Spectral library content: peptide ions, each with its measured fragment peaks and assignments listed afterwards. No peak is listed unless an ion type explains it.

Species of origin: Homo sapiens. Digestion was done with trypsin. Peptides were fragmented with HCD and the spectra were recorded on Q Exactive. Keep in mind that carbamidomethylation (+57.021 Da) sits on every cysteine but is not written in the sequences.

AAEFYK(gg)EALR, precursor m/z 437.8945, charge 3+
102.056/214 imm E
115.087/999 a2
120.081/808 imm F
136.076/980 imm Y
143.082/733 b2
158.093/92 y1-NH3
173.092/172 int. AE-CO
175.119/578 y1
201.087/225 int. AE
249.124/247 int. EF-CO
272.125/146 b3
277.119/78 int. EF
288.204/225 y2
359.241/555 y3
365.713/163 y5^2+
447.246/192 y6^2+
470.273/79 y4-H2O
488.284/908 y4
730.423/364 y5
893.487/203 y6
Conf.: firm, 99%

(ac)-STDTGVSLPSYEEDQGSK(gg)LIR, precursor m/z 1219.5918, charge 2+
159.077/26 int. TG
175.119/143 y1
185.093/27 int. PS
199.072/24 int. TD-H2O
213.087/56 b2-H2O
217.082/86 int. TD
244.130/34 int. GVS
256.093/24 int. DTG-H2O
274.104/27 int. DTG
288.204/63 y2
318.130/54 a3
328.115/133 b3-H2O
345.178/36 int. TGVS
346.125/159 b3
373.173/25 int. DTGV
375.152/33 int. TDTG
401.288/69 y3
419.179/49 a4
429.163/243 b4-H2O
447.173/387 b4
477.200/32 int. PSYE
486.185/999 b5-H2O
504.195/442 b5
575.271/30 a6
585.253/83 b6-H2O
603.264/227 b6
643.428/26 y4
672.286/214 b7-H2O
690.296/88 b7
721.270/36 int. PSYEED
730.460/29 y5
785.369/31 b8-H2O
787.481/102 y6
809.898/25 y13-NH3^2+
818.405/180 y13^2+
874.948/37 y14^2+
915.540/142 y7
1030.567/68 y8
1159.611/62 y9
1288.652/65 y10
1451.716/32 y11
1538.748/35 y12
1618.789/26 y13-NH3
1635.802/382 y13
1835.922/50 y15
Conf.: firm, 99%